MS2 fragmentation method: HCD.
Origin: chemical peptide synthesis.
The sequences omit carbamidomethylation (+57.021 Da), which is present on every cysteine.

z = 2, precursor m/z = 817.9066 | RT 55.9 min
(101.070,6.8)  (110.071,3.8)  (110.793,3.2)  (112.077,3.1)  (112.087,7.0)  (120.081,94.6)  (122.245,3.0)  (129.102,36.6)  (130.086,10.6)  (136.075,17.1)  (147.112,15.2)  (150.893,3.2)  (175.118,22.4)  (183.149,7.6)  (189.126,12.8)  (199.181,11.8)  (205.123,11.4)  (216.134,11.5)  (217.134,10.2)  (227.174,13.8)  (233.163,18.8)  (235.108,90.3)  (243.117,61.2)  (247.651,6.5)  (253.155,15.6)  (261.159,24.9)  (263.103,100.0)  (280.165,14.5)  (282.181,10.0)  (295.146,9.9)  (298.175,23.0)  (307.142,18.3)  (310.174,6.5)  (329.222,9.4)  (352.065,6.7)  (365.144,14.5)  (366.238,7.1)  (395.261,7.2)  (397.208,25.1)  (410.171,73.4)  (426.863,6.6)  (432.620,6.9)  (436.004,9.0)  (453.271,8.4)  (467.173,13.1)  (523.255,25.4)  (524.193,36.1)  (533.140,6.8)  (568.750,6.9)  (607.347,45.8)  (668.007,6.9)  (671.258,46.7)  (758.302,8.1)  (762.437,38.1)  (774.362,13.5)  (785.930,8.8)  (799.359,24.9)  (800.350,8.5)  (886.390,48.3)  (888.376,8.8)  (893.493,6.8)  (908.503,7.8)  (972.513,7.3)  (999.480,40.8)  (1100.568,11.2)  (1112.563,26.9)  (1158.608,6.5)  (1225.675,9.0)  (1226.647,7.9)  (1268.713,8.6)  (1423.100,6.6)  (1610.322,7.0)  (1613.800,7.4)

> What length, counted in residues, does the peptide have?
13 residues.

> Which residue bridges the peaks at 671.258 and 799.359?
Between the peaks lies a gap of 128.101, matching lysine (K), for which the residue mass is 128.095.

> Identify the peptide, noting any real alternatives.
DFFLLLSKFGCCK
Confidence: 99%

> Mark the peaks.
147.112 -> y_1; 307.142 -> y_2; 467.173 -> y_3; 524.193 -> y_4; 671.258 -> y_5; 799.359 -> y_6; 886.390 -> y_7; 999.480 -> y_8; 1112.563 -> y_9; 263.103 -> b_2; 410.171 -> b_3; 523.255 -> b_4; 129.102 -> y_1-H2O; 130.086 -> y_1-NH3; 235.108 -> a_2; 199.181 -> internal LL-CO; 216.134 -> internal SK; 227.174 -> internal LL; 233.163 -> internal FL-CO; 261.159 -> internal FL; 295.146 -> internal FF; 120.081 -> imm. F